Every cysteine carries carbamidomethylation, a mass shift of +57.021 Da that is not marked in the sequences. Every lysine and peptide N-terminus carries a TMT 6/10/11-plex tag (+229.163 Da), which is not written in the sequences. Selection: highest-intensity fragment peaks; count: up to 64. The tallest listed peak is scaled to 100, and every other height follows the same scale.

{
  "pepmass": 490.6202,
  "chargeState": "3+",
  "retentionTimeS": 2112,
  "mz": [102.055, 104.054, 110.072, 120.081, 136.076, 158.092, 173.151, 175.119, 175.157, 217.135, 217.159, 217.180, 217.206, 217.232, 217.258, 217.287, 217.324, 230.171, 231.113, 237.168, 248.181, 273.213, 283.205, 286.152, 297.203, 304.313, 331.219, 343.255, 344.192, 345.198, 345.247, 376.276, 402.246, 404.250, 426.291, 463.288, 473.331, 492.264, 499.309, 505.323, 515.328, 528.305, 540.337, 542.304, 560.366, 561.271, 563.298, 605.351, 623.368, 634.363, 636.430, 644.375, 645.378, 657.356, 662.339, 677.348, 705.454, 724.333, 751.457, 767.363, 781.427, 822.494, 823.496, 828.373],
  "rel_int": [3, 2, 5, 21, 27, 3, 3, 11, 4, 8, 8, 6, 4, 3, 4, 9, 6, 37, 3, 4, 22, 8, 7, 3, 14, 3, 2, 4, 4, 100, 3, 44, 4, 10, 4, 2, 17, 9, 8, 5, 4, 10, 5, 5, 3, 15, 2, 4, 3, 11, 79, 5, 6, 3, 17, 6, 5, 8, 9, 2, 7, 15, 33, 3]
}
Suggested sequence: TPAYFTSPK (good)
Calculated monoisotopic mass: 1468.8332 Da; Matched intensity: 23%; Bond coverage: 5 of 8; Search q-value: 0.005
Identified fragments: imm F 120.081 | imm Y 136.076 | cleaved tag 230.171 | y2^2+ 237.168 | b1 331.219 | y1 376.276 | y2 473.331 | b3 499.309 | y3 560.366
Likely interfering peptide: SEDYVELVQR/3 at m/z 489.60, with y1 175.119 | y3 402.246 | y4 515.328 | b3 561.271 | y5 644.375 | b4 724.333

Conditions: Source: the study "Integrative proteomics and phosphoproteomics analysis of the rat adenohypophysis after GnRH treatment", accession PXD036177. The sample is from Rattus norvegicus. Experimental condition: material: adenohypophysis; multiplexed conditions: negative control and GnRH (gonadorelin) treated. The peptides result from digestion with trypsin. Tandem mass spectra were obtained on Q Exactive HF by means of HCD fragmentation.